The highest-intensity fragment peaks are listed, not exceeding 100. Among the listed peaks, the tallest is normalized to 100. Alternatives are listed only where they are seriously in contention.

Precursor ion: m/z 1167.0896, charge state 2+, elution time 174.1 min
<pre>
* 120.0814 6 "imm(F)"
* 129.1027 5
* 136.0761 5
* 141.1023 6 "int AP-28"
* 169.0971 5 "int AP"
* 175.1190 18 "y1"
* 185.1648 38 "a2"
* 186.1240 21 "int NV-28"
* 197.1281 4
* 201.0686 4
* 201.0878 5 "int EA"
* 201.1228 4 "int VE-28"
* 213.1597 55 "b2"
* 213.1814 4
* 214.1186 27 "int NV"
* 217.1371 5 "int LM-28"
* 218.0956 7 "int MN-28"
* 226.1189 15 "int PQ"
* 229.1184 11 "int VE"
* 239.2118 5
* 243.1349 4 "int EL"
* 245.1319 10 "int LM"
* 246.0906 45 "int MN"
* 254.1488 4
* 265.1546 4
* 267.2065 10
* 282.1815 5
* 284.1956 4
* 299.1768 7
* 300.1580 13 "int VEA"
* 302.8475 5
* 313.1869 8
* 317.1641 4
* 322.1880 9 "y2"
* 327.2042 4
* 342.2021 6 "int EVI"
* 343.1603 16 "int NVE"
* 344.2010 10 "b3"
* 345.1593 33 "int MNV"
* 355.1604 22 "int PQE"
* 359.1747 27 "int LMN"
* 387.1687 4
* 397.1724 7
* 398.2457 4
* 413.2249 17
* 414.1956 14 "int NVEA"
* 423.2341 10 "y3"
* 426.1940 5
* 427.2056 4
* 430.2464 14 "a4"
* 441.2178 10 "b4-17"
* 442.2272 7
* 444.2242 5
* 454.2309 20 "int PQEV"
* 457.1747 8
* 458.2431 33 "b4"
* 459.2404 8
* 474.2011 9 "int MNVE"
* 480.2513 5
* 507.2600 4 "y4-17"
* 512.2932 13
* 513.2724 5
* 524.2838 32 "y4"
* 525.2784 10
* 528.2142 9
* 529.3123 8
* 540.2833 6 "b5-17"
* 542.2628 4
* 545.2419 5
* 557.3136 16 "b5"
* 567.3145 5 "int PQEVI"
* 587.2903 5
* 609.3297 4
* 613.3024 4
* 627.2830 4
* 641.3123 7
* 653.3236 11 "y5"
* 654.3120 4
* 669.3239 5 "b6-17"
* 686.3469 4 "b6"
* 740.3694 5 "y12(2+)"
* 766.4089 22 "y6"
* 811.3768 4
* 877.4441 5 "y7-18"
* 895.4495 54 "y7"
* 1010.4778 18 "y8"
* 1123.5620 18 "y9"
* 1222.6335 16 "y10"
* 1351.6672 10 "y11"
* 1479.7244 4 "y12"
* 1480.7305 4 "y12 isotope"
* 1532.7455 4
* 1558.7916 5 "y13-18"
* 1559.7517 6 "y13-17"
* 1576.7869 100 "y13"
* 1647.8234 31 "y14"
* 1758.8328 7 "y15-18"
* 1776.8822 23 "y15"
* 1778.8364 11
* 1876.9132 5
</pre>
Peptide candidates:
#1 VLMNVEAPQEVIDELETTFR | 0.99
Formula: C102H165N25O35S
Monoisotopic mass: 2332.1621 Da
Explained intensity: 78%
Bond coverage: 18 of 19
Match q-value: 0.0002
Organism: Proteus mirabilis
Neutral mass: 2332.165 Da
Residues the ladder does not order: V1-L2

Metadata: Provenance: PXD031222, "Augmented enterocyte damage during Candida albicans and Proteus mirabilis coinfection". Species listed for the study: Candida albicans and Proteus mirabilis HI4320. Sample conditions: strain: HI4320; medium: KBM cell culture medium; treatment: none (unconditioned medium); time: 5 h. The enzyme used for digestion was trypsin. Run on Q Exactive HF.